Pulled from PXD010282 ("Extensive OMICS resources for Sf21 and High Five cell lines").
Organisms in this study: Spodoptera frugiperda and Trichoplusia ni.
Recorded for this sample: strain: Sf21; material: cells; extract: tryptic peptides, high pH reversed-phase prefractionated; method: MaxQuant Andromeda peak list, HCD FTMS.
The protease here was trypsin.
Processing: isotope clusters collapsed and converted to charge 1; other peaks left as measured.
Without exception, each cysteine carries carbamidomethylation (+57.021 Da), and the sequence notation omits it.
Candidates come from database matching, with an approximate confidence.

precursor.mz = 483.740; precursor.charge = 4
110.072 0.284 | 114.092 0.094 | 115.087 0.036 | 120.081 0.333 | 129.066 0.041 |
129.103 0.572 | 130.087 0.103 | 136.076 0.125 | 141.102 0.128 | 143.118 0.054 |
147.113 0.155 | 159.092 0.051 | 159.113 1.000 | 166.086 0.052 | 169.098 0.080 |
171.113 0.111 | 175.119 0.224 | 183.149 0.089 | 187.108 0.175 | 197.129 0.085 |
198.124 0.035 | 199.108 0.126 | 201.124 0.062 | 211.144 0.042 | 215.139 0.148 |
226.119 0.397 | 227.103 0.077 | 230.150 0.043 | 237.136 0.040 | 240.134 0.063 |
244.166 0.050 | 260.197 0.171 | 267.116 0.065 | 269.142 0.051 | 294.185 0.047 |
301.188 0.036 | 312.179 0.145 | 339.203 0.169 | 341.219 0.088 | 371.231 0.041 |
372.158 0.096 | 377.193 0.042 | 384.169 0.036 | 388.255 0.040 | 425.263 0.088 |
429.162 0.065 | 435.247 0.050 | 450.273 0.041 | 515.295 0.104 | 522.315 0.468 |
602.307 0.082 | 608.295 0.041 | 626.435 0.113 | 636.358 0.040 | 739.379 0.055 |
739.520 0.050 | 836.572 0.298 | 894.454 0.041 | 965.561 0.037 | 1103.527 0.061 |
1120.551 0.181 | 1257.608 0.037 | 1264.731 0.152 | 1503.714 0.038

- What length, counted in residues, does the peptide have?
  Number of residues: 17.

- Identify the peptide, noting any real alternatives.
  SVEIM(+15.99)VHPEGSNNPLHR
Certainty: 0.99
Competing matches: none close

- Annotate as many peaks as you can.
  175.119 y1+
312.179 y2+
425.263 y3+
522.315 y4+
636.358 y5+
894.454 y8+
1120.551 y10+
1257.608 y11+
1503.714 y13+
187.108 b2+
1103.527 y10-NH3+
169.098 b2-H2O+
159.113 a2+
384.169 internal M(+15.99)VH
110.072 imm H

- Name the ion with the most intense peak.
  mz=159.113; ion=a2+; description=the first 2 residues (SV), charge 1+, minus CO

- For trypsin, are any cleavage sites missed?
  No.